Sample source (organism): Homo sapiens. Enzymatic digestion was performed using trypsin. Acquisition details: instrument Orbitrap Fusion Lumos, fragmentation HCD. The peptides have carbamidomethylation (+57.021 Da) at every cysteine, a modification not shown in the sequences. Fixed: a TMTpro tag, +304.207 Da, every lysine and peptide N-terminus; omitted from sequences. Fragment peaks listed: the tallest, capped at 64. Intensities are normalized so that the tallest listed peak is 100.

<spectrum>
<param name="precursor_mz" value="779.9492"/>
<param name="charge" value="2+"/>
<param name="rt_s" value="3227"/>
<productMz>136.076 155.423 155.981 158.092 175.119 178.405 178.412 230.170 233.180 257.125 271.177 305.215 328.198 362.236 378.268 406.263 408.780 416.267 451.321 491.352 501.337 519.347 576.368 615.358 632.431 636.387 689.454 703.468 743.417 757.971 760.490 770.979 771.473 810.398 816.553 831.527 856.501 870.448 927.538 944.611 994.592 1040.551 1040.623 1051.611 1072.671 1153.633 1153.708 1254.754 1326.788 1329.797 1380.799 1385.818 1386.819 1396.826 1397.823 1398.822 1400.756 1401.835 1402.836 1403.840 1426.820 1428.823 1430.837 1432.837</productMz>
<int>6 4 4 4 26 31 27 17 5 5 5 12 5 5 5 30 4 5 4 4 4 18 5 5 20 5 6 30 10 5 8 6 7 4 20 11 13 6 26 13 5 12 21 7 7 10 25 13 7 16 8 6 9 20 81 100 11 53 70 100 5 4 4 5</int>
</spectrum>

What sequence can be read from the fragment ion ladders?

Precursor m/z = 779.9492, charge = 2+, neutral mass = 1557.884 Da.

y series, C-terminal end first, starting from the mass of water plus a proton (19.018):
y1 175.119: +156.101 = R
y? 870.448: +695.329 = an unassigned stretch
y? 1040.551: +170.103 = maybe A + V, or G + L/I; order not shown
y? 1153.633: +113.082 = L/I
What remains between the final y ion and the whole peptide (MH+)? 405.26 = T with the terminal +304.21

b series, N-terminal residue first, counted from a proton (1.007):
b1 406.263: +405.256 = T with the terminal +304.21
b2 519.347: +113.084 = L/I
b3 576.368: +57.021 = G
b4 689.454: +113.086 = L/I
b5 760.490: +71.036 = A
b6 831.527: +71.037 = A
b7 994.592: +163.065 = Y
b8 1051.611: +57.019 = G

b 1051.611 plus y 175.119 differs from the neutral mass plus two protons by 333.17 = an unassigned stretch

Putting the steps together: TLGLAAYG[333.17]R. This is not a full sequence. L stands for leucine or isoleucine, which have the same mass.

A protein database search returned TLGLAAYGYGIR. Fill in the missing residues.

YGI accounts for the 333.17 gap (calc. 333.169).
The peptide's calculated mass is 1557.884 Da.

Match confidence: 0.99
Ion assignments:
y1 175.119
y8 870.448
y10 1040.551
y11 1153.633
b1 406.263
b2 519.347
b3 576.368
b4 689.454
b5 760.490
b6 831.527
b7 994.592
b8 1051.611
y1-NH3 158.092
y2-NH3 271.177
y3-NH3 328.198
b2-H2O 501.337
a1 378.268
a2 491.352
Y immonium 136.076
tag ion 305.215